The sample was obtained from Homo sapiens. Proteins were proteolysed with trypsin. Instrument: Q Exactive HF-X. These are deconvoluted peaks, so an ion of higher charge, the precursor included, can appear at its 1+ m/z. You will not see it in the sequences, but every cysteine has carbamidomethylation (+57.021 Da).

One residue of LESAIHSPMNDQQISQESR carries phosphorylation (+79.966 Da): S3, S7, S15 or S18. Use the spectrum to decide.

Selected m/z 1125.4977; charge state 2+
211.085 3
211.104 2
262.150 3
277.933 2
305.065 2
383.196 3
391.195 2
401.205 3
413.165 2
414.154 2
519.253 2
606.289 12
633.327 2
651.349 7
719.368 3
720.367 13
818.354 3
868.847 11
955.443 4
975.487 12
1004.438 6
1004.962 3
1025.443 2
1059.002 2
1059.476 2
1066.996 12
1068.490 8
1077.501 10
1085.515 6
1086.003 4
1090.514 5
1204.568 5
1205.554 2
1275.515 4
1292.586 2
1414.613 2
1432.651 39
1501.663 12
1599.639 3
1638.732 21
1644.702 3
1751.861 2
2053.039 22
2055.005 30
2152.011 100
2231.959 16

Site: S7. Peptide: LESAIHS(ph)PMNDQQISQESR. Take b6 at 651.349, y14++ at 868.847 and y13 at 1599.639: this evidence fits S7 and not S3. y5 at 606.289, y8 at 975.487 and y12 at 1432.651 can be explained by S7 but not by S15. The assignment to S7 agrees with y5 at 606.289, y8 at 975.487 and y12 at 1432.651, while the assignment to S18 does not.

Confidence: high, 99%
Matched peaks: y2 at 262.150; y3 at 391.195; y4 at 519.253; y5 at 606.289; y6 at 719.368; y8 at 975.487; y9 at 1090.514; y10 at 1204.568; y12 at 1432.651; y13 at 1599.639; y14++ at 868.847; y17++ at 1004.438; b4 at 401.205; b6 at 651.349; b7 at 818.354; b11 at 1275.515; b14 at 1644.702; y12-H2O at 1414.613; y13-H3PO4 at 1501.663; y14-H3PO4 at 1638.732; y17-H3PO4++ at 955.443; b4-H2O at 383.196; b6-H2O at 633.327; b7-H3PO4 at 720.367; int HS(ph) at 305.065